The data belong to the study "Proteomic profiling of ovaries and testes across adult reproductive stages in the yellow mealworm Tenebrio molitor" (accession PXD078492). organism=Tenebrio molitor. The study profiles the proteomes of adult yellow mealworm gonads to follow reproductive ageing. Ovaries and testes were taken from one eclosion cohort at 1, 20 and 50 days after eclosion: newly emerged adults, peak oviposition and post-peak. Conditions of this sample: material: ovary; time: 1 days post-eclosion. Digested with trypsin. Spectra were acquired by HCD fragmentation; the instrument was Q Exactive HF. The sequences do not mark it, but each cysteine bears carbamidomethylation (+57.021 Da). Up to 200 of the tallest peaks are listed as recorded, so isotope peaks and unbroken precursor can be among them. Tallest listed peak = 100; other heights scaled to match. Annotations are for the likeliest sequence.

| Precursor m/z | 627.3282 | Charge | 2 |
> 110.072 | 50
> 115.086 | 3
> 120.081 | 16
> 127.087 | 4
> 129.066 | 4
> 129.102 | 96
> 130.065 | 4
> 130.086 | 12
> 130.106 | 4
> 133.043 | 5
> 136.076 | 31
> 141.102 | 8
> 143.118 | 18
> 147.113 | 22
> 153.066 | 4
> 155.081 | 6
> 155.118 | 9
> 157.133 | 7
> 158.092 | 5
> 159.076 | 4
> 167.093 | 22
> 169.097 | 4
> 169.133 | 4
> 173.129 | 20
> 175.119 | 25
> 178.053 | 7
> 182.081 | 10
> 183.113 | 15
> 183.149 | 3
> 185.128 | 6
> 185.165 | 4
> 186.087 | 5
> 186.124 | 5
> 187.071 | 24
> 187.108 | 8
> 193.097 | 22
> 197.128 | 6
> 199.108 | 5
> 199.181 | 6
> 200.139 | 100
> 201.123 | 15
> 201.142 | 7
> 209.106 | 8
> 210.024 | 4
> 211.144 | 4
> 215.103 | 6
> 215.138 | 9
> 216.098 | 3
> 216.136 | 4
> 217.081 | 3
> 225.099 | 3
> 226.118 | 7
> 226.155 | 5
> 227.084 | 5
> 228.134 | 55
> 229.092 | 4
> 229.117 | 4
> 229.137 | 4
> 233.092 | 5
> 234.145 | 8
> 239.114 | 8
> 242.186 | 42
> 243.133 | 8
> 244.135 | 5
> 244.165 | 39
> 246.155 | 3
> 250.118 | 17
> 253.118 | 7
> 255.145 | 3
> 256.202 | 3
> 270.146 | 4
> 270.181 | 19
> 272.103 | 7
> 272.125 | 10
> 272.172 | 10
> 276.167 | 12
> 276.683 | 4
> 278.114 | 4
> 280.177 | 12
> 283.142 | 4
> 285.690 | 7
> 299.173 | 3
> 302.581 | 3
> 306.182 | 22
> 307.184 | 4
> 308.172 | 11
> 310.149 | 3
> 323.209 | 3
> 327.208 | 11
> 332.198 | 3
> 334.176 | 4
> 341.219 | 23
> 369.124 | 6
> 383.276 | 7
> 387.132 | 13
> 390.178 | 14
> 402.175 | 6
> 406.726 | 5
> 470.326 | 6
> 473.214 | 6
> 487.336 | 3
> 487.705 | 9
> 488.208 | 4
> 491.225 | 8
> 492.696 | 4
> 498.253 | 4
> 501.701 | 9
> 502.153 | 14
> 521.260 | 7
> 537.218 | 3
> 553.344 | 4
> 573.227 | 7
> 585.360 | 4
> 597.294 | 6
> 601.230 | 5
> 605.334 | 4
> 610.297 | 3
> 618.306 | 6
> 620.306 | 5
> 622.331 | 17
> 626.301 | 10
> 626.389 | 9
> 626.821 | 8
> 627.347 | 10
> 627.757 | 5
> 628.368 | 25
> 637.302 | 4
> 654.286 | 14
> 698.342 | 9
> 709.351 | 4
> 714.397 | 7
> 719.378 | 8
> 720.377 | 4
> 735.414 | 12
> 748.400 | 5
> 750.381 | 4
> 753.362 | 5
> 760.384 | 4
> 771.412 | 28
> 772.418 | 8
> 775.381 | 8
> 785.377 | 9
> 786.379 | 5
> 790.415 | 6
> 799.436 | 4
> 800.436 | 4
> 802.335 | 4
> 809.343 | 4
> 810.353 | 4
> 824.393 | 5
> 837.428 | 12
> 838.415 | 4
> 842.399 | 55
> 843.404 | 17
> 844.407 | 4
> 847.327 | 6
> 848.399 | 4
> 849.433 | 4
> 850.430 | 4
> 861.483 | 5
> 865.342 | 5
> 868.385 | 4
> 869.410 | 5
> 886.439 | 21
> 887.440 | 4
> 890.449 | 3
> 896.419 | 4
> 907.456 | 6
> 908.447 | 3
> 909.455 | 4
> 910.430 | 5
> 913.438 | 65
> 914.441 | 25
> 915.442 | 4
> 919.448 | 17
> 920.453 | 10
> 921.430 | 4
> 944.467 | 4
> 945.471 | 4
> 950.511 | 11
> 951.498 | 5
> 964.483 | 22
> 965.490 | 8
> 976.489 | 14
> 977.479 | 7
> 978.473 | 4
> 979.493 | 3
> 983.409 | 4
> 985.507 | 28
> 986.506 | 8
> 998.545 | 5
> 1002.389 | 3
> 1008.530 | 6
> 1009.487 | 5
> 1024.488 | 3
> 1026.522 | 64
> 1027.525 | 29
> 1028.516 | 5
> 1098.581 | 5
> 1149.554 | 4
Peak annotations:
200.139	a2+
913.438	y9+
1026.522	y10+
842.399	y8+
228.134	b2+
136.076	Y immonium
1027.525	y10+ isotope
914.441	y9+ isotope
175.119	y1+
341.219	b3+
843.404	y8+ isotope
698.342	y6+
785.377	y7+
201.142	a2+ isotope
597.294	y5+
907.456	b9+
1009.487	y10-NH3+
824.393	y8-H2O+
158.092	y1-NH3+
786.379	y7+ isotope
915.442	y9+ 2nd isotope
229.137	b2+ isotope
896.419	y9-NH3+
844.407	y8+ 2nd isotope
246.155	y2+
216.098	AGS internal
323.209	b3-H2O+
Possible peptides: {"NILAGSTSYTAR": 0.99}
Monoisotopic mass: 1252.6412 Da | Mass error: +0.5 ppm | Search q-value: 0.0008 | From protein: Apolipophorin (GEV33_014302, A0A8J6LD42) | Position in protein: 1961-1972 | Species: Tenebrio molitor | Measured neutral mass: 1252.642 Da